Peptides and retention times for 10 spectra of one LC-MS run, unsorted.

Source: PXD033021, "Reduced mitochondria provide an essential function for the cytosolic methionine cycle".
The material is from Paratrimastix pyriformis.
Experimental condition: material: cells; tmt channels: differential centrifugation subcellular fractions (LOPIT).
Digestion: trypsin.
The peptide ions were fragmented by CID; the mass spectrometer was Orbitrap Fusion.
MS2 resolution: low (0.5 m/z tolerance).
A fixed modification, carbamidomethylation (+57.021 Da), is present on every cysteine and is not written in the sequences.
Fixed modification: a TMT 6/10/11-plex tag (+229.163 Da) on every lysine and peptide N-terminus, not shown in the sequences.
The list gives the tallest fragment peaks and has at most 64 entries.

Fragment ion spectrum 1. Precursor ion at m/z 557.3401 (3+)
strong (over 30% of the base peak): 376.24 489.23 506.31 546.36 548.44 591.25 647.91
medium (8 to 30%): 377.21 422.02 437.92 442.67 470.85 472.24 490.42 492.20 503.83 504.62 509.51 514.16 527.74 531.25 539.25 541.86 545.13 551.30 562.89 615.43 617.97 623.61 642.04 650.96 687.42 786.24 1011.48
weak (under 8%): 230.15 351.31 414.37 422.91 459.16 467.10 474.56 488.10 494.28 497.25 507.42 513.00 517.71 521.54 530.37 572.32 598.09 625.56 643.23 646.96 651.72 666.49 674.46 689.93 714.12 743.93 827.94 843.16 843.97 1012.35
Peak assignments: 546.36 is y3, 591.25 is b9(2+), 376.24 is y1, 647.91 is b10(2+), 506.31 is b7(2+), 489.23 is y2, 545.13 is b2, 562.89 is b8(2+), 490.42 is y2 M+1, 470.85 is b6(2+), 422.02 is b5(2+), 786.24 is b4, 551.30 is prec-18(3+), 1011.48 is b7, 472.24 is y2-17, 442.67 is y7(2+), 377.21 is y1 M+1, 1012.35 is b7 M+1, 414.37 is y6(2+), 843.16 is b5
Sequence: EWLQGPALGIK, near certain, 99%
Eluted at 120.5 min

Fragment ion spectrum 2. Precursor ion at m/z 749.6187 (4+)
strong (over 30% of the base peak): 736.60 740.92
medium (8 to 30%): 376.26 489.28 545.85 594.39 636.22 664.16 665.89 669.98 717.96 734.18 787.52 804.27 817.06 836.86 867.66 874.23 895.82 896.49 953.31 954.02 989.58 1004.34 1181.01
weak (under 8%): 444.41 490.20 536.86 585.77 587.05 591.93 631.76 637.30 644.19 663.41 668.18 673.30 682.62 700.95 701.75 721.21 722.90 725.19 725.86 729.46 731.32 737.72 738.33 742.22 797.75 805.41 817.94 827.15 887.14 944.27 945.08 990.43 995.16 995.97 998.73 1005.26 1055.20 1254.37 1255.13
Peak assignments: 736.60 is y12(2+), 817.06 is y13(2+), 545.85 is b9(2+), 489.28 is y2, 376.26 is y1, 1004.34 is y17(2+), 669.98 is y17(3+), 1181.01 is b22(2+), 989.58 is b8 or b18-18(2+), 665.89 is y10(2+), 636.22 is y3 or y16(3+), 953.31 is y16(2+), 895.82 is y15(2+), 867.66 is y14(2+), 804.27 is b6, 805.41 is b6 M+1, 644.19 is b5, 490.20 is y2 M+1
Sequence: AQGTGCGQTDGTCAACGILHGGFIK, near certain, 99%
Eluted at 96.3 min

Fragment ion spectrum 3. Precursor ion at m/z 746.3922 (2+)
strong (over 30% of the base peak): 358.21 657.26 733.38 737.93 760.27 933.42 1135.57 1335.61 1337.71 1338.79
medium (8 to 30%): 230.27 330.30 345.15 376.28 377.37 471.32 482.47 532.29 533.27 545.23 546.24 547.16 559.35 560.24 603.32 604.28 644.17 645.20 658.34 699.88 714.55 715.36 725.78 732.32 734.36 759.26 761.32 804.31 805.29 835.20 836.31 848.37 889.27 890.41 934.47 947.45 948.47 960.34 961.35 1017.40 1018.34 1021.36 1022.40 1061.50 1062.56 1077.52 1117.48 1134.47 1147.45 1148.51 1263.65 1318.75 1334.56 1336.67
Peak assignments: 657.26 is b4, 933.42 is b6, 358.21 is b1, 934.47 is b6 M+1, 559.35 is y4, 471.32 is b2, 658.34 is b4 M+1, 1117.48 is y9-17, 1134.47 is y9, 1021.36 is y8, 330.30 is a1, 947.45 is y7-17, 804.31 is b5, 1061.50 is b7
Sequence: QLGEFEQQQR, near certain, 99%
Eluted at 64.7 min

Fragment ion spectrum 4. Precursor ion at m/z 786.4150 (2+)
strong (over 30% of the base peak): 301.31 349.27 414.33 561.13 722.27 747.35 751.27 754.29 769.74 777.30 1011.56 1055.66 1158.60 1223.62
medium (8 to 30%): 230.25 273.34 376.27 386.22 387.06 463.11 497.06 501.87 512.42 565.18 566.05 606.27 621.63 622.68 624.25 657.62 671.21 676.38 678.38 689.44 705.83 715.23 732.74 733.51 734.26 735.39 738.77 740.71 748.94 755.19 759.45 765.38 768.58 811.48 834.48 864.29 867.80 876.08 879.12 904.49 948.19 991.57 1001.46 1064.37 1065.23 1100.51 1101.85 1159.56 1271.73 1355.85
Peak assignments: 1158.60 is y12, 1223.62 is b11, 561.13 is y5, 349.27 is y3, 414.33 is b2, 1011.56 is b9, 301.31 is b1, 1159.56 is y12 M+1, 273.34 is a1, 386.22 is a2, 1271.73 is y13, 834.48 is y8
Sequence: ALPLGGGSEPDSSR, near certain, 99%
Eluted at 75.1 min

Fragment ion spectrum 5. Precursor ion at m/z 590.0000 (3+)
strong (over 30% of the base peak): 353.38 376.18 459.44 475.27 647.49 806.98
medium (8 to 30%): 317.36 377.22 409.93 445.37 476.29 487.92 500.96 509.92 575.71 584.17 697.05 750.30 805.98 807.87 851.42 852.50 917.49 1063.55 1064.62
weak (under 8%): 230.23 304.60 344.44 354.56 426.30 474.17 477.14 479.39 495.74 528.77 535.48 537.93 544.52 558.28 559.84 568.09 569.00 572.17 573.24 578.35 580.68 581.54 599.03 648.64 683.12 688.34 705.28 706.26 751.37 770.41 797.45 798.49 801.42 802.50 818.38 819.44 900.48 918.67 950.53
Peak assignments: 647.49 is b9(2+), 353.38 is b4(2+), 475.27 is y2, 376.18 is y1, 459.44 is b6(2+), 584.17 is prec-18(3+), 851.42 is y5, 509.92 is b7(2+), 750.30 is y4, 409.93 is b5(2+), 697.05 is b10(2+), 476.29 is y2 M+1, 1063.55 is y7, 500.96 is b7-18(2+), 377.22 is y1 M+1, 1064.62 is y7 M+1, 852.50 is y5 M+1, 917.49 is b6, 751.37 is y4 M+1, 705.28 is b4, 801.42 is b5-17, 426.30 is y5(2+), 818.38 is b5, 900.48 is b6-17, 802.50 is b5-17 M+1, 950.53 is y6
Sequence: RFGDIVTCDVK, near certain, 99%
Eluted at 82.1 min

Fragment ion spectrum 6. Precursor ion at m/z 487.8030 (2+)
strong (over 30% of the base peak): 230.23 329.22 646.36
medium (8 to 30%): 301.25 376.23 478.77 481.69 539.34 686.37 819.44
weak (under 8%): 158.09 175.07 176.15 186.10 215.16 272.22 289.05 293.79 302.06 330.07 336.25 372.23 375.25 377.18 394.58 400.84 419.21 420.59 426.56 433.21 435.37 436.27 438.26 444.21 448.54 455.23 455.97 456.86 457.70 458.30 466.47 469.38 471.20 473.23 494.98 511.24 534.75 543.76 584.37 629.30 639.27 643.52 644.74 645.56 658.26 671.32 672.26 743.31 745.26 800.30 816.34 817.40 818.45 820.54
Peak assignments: 646.36 is y6, 329.22 is b1, 301.25 is a1, 478.77 is prec-18(2+), 686.37 is b4, 539.34 is b3, 800.30 is b6, 743.31 is b5, 272.22 is y3-17, 436.27 is y4, 419.21 is y4-17, 158.09 is y1-17, 175.07 is y1
Sequence: VPLFGGR, near certain, 99%
Eluted at 90.5 min

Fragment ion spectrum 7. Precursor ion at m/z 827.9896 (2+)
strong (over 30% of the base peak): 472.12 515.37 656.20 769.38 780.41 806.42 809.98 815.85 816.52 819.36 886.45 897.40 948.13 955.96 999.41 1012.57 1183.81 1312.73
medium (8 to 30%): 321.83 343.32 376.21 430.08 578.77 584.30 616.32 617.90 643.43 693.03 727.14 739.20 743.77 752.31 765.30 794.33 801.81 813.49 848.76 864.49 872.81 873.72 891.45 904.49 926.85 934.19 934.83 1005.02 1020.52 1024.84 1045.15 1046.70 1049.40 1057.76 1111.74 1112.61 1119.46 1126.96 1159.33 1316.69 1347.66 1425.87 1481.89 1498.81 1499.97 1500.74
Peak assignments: 1012.57 is b7, 1312.73 is y12, 819.36 is prec-18(2+), 1183.81 is y11, 656.20 is b4, 472.12 is b2, 886.45 is y8, 999.41 is y9, 515.37 is a3, 769.38 is b5, 1112.61 is y10, 343.32 is b1, 1111.74 is b8, 643.43 is y6
Sequence: LEAILNEVANLAR, near certain, 99%
Eluted at 169.1 min

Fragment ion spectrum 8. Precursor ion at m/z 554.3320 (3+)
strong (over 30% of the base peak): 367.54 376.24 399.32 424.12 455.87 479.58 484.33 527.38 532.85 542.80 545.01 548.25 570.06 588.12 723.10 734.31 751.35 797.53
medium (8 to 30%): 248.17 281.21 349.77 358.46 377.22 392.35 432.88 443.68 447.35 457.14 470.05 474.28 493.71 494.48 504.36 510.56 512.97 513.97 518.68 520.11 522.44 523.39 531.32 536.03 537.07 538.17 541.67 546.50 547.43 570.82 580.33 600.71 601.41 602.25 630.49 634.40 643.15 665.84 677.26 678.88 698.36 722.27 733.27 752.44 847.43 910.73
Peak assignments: 455.87 is b6(2+), 399.32 is b5(2+), 376.24 is y1, 570.06 is b9(2+), 797.53 is b5, 484.33 is b7(2+), 751.35 is y5, 580.33 is y3, 910.73 is b6, 698.36 is b4, 541.67 is b8(2+), 432.88 is y6(2+), 546.50 is y8(2+), 752.44 is y5 M+1, 377.22 is y1 M+1
Sequence: LVQQVLGNGM[+15.9949]K, near certain, 99%
Eluted at 95.7 min

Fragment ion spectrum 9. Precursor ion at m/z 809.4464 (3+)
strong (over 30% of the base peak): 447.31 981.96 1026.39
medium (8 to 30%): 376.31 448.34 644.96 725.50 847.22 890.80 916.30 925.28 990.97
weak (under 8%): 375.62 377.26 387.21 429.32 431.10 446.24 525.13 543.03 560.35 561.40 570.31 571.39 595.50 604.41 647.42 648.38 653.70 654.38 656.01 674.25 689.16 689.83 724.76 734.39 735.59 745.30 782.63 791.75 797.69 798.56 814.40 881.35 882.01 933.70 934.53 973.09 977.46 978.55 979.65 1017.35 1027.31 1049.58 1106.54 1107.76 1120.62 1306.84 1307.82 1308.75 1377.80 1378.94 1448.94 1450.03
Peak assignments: 981.96 is b16-18(2+), 447.31 is y2, 1026.39 is b17(2+), 847.22 is b13(2+), 376.31 is y1, 890.80 is b14(2+), 448.34 is y2 M+1, 990.97 is b16(2+), 644.96 is b9-18(2+), 925.28 is b15-18(2+), 725.50 is y12(2+), 689.83 is b10(2+), 560.35 is y3, 1306.84 is b9, 647.42 is y4, 377.26 is y1 M+1, 734.39 is y5, 570.31 is b3, 978.55 is y7, 782.63 is b12(2+), 1377.80 is b10, 561.40 is y3 M+1, 648.38 is y4 M+1, 735.59 is y5 M+1, 1120.62 is y9, 571.39 is b3 M+1, 979.65 is y7 M+1
Sequence: INLPFYETVAADESSIAK, near certain, 99%
Eluted at 141.5 min

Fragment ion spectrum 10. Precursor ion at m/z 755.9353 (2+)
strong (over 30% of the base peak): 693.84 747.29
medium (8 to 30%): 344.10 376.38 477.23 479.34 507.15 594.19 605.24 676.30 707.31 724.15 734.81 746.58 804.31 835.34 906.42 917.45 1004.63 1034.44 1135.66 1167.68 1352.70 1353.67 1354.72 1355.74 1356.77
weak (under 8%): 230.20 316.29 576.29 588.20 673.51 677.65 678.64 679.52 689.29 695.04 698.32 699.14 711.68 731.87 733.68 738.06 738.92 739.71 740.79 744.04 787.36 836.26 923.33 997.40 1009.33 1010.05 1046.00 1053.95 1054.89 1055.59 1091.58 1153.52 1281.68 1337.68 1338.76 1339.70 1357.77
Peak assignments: 747.29 is prec-18(2+), 835.34 is b5, 676.30 is y4, 1004.63 is y7, 707.31 is b4, 477.23 is y2, 594.19 is b3, 804.31 is y5, 906.42 is b6, 1167.68 is y8, 605.24 is y3, 1034.44 is b7, 344.10 is b1, 507.15 is b2, 917.45 is y6, 689.29 is b4-18, 787.36 is y5-17, 576.29 is b3-18, 588.20 is y3-17, 836.26 is b5 M+1
Sequence: NYSLQAQTK, near certain, 99%
Eluted at 64.3 min